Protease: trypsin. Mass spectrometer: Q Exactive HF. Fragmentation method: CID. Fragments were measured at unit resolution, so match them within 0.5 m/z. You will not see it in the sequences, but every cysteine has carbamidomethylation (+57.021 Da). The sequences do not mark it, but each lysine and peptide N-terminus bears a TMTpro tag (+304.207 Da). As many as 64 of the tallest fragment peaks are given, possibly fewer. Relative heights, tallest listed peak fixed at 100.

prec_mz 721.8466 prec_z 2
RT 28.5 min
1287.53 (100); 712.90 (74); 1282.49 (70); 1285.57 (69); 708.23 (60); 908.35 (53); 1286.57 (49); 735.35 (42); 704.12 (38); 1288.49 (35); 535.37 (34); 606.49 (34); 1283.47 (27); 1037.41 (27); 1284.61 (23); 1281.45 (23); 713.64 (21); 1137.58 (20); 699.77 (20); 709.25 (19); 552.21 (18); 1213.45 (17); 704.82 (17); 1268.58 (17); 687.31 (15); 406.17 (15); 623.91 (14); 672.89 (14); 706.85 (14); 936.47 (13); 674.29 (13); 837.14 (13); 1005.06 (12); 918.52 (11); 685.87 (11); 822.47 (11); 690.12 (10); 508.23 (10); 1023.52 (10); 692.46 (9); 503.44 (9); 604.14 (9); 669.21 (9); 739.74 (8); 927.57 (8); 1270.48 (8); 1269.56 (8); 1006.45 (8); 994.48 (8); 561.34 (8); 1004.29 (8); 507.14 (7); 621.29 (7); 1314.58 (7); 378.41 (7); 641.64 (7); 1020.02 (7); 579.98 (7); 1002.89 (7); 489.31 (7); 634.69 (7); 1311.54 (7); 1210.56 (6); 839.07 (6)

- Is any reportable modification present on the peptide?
  No.

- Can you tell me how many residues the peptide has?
  10 residues in total.

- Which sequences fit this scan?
  TEAESNSNMR
Confidence: 99%

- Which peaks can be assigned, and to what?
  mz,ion
712.90,precursor-H2O++
708.23,y6
908.35,y8
735.35,b4
535.37,b2
606.49,b3
1037.41,y9
1137.58,b8
709.25,y6 iso1
1268.58,b9
406.17,b1
936.47,b6
918.52,b6-H2O
822.47,b5
1023.52,b7
1269.56,b9 iso1
1006.45,b7-NH3
507.14,y4
621.29,y5
378.41,a1
489.31,y4-H2O